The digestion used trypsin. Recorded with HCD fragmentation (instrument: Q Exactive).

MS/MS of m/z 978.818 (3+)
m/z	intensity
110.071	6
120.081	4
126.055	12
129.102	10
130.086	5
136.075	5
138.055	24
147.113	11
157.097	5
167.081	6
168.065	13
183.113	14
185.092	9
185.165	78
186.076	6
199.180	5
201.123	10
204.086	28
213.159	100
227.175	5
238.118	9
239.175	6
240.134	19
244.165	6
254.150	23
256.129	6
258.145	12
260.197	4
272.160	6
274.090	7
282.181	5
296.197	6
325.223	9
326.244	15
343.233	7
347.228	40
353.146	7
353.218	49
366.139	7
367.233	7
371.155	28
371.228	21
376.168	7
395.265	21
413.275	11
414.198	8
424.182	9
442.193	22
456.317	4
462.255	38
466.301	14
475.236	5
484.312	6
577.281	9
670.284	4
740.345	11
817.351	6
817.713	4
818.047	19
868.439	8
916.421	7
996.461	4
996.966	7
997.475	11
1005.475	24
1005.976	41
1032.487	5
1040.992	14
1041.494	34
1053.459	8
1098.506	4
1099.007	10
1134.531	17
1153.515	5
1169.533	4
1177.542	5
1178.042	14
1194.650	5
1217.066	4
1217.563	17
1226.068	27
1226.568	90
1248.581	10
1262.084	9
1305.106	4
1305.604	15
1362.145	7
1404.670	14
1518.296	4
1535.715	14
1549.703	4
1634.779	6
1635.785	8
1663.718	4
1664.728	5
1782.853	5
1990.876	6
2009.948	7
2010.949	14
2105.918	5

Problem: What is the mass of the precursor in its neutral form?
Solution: Result 2933.432 Da; calc: (m/z − 1.00728) × 3.

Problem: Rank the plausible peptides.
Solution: VIISAPSADAPMFVMGVNHEKYDN[+0.9840]SLK (98%)

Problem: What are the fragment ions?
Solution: immonium H 110.071; immonium F 120.081; y1-H2O 129.102; y1-NH3 130.086; immonium Y 136.075; y1 147.113; int(GV) 157.097; int(PS-H2O) 167.081; int(IS-H2O) 183.113; int(PS) 185.092; a2 185.165; int(II-CO) 199.180; int(IS) 201.123; b2 213.159; int(II) 227.175; int(SAP-H2O) 238.118; int(EK-H2O) 240.134; int(ISA-H2O) 254.150; int(SAP) 256.129; int(EK) 258.145; y2 260.197; int(ISA) 272.160; b3 326.244; y3 347.228; int(PSAD) 371.155; int(PMF) 376.168; b4-H2O 395.265; b4 413.275; int(PSADA) 442.193; a5 456.317; y4 462.255; b5-H2O 466.301; int(PMFV) 475.236; b5 484.312; y5 577.281; y6 740.345; y7 868.439; y17-H2O++ 996.461; y17-NH3++ 996.966; y8 997.475; y17++ 1005.475; y17++ isotope 1005.976; y18-NH3++ 1032.487; y18++ 1040.992; y18++ isotope 1041.494; y19++ 1098.506; y19++ isotope 1099.007; y9 1134.531; y21++ 1177.542; y22-H2O++ 1217.066; y22-NH3++ 1217.563; y22++ 1226.068; y10 1248.581; y24++ 1305.106; y12 1404.670; y13 1535.715; y14 1634.779; y14 isotope 1635.785; y17 2009.948; y17 isotope 2010.949

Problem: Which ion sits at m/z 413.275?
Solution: m/z: 413.275 | Ion: b4 | Description: the first 4 residues (VIIS), charge 1+

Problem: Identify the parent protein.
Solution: Glyceraldehyde-3-phosphate dehydrogenase (GAPDH, P04406), residues 119 to 145.

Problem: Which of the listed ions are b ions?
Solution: b2, b3, b4 and b5.